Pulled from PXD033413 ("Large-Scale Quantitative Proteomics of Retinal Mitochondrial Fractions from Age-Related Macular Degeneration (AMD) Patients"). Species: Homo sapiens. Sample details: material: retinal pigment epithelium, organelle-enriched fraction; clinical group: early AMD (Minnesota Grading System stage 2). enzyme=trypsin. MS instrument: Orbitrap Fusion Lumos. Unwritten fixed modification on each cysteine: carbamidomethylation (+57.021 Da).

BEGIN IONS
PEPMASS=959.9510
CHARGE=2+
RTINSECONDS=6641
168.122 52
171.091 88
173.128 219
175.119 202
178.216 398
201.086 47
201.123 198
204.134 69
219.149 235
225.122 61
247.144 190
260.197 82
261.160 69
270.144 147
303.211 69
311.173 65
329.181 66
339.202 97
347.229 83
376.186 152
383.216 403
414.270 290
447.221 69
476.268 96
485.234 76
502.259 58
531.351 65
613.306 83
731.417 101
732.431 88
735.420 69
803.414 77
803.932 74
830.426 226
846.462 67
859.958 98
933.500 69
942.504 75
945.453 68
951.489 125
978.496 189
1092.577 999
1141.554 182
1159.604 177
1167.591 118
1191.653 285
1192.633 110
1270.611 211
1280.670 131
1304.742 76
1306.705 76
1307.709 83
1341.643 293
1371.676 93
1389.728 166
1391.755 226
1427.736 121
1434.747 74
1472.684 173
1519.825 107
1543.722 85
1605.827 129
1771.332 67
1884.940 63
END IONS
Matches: {"FVEAMAEYNEAQTLFR": "confident, 99%"}
Theoretical neutral mass: 1917.8931 Da; Error: -2.9 ppm; Bonds covered: 9 of 15; Taxon: Homo sapiens; Neutral mass: 1917.887 Da
Marked peaks: y11 1341.643 | a2 219.149 | y10 1270.611 | y1 175.119 | b2 247.144 | y8 978.496 | y9 1141.554 | y12 1472.684 | b3 376.186 | y13 1543.722 | y6 735.420 | b4 447.221
Likely interfering peptide: SIISETSNKIDAEIASLK, 2+, precursor 960.02. Ions: b2 201.123 | y2 260.197 | y3 347.229 | y5 531.351 | y8 846.462 | y15 1605.827